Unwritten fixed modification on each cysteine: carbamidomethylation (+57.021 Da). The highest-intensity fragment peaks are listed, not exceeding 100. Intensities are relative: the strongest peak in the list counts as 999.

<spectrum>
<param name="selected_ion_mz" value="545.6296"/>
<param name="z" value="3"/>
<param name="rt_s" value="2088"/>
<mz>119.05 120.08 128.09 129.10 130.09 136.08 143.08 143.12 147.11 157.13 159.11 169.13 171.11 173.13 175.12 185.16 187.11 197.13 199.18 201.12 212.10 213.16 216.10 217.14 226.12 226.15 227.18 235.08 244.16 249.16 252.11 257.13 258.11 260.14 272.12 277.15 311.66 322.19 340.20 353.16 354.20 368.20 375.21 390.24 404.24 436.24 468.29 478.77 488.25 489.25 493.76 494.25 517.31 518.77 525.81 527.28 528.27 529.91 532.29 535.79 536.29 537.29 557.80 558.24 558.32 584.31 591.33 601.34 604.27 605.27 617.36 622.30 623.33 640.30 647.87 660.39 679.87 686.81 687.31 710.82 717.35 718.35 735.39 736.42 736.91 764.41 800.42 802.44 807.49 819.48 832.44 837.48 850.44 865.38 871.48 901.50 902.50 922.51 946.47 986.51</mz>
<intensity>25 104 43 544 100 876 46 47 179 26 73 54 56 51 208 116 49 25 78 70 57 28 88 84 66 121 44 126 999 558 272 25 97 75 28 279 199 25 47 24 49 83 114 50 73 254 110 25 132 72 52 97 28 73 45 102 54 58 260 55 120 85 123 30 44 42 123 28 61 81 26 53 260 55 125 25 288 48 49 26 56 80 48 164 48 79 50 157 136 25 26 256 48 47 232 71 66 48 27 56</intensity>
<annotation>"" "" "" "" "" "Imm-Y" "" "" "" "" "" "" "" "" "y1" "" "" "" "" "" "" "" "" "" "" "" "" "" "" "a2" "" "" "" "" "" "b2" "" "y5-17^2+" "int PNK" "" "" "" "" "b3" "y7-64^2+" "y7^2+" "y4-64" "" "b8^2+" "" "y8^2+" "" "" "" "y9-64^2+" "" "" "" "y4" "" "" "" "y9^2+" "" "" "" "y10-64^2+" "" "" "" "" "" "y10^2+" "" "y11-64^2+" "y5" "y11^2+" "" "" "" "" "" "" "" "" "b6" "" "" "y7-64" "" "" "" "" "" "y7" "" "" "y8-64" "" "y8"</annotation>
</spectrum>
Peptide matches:
- YLIMKDPNKPM[Oxidation]IR, probability 0.99
Modifications: oxidation on M11
Intensity explained: 40%
Residues the ladder does not order: Y1-L2, P7-N8, P10-I12

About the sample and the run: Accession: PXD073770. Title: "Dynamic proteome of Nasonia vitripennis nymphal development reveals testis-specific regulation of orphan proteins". The biological source of the sample is Nasonia vitripennis. Digestion of the proteins employed trypsin. Acquisition was done on Q Exactive HF.